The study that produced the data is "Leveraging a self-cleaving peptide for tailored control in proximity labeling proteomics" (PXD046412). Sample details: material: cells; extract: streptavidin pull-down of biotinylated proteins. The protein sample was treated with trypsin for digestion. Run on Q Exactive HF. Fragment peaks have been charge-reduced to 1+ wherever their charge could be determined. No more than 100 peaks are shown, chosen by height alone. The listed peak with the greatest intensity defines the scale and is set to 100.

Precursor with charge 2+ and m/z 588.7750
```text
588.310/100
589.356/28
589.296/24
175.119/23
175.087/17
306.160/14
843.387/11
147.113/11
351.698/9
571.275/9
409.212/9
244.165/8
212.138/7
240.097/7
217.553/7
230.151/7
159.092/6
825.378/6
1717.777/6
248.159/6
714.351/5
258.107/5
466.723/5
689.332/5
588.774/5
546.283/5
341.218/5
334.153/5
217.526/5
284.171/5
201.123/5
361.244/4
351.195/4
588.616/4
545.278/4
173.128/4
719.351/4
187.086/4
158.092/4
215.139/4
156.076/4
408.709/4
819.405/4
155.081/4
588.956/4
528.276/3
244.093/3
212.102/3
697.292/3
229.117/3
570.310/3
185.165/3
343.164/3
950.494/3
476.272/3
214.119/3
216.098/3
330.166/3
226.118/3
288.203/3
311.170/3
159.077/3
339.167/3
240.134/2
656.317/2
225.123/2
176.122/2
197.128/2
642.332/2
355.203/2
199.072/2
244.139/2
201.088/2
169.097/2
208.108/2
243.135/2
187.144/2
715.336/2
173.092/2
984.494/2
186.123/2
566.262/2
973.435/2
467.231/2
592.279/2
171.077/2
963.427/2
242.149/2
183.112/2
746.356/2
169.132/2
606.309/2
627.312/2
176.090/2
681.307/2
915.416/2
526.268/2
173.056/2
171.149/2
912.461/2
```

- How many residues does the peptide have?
  10 residues long.

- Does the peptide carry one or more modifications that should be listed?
  Nope.

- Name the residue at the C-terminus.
  The residue is lysine (K).

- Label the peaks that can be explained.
  147.113 = y1 +K, 284.171 = y2 +H, 355.203 = y3 +A, 627.312 = y6 +NSA, 714.351 = y7 +S, 843.387 = y8 +E, 334.153 = b2 +FW, 409.212 = y4-NH3, 825.378 = y8-H2O, 306.160 = a2, 588.774 = parent 2+, 159.092 = imm. W

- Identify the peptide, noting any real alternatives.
  FWESNSAAHK (99%)